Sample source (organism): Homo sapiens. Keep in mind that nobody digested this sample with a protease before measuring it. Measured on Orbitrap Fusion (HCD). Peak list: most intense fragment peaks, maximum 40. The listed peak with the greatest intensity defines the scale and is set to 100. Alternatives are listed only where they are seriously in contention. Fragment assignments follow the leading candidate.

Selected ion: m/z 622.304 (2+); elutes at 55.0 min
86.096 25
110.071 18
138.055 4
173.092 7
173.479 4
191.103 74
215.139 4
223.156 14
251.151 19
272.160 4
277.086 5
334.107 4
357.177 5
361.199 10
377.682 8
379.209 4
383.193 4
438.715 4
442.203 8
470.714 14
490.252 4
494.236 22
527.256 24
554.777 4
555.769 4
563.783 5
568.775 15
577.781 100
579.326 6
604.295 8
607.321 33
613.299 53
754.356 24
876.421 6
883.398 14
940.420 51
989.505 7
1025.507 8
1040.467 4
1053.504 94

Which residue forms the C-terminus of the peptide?
A (alanine).

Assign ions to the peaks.
y2+ +TA = 191.103, y5+ +EGL = 490.252, b2+ +HL = 251.151, b3+ +Q = 379.209, b4+ +D = 494.236, b5+ +L = 607.321, b6+ +M(ox) = 754.356, b6++ = 377.682, b7+ +E = 883.398, b7++ = 442.203, b8+ +G = 940.420, b8++ = 470.714, b9+ +L = 1053.504, b9++ = 527.256, b10++ +T = 577.781, y2-H2O+ = 173.092, b3-H2O+ = 361.199, b8-CH4SO+ = 876.421, b9-CH4SO+ = 989.505, b10-H2O++ = 568.775, a2+ = 223.156, a5+ = 579.326, a9+ = 1025.507, prec-H2O++ = 613.299, int. LT = 215.139, int. GLT = 272.160, int. M(ox)E = 277.086, int. M(ox)EG = 334.107, int. LQD = 357.177, imm L/I = 86.096, imm H = 110.071

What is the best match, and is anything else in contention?
#1 HLQDLM(ox)EGLTA (firm)

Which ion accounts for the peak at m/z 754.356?
The annotation at m/z 754.356 is b6+, which stands for the first 6 residues (HLQDLM), charge 1+.

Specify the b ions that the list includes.
b2, b3, b4, b5, b6, b7, b8, b9 and b10.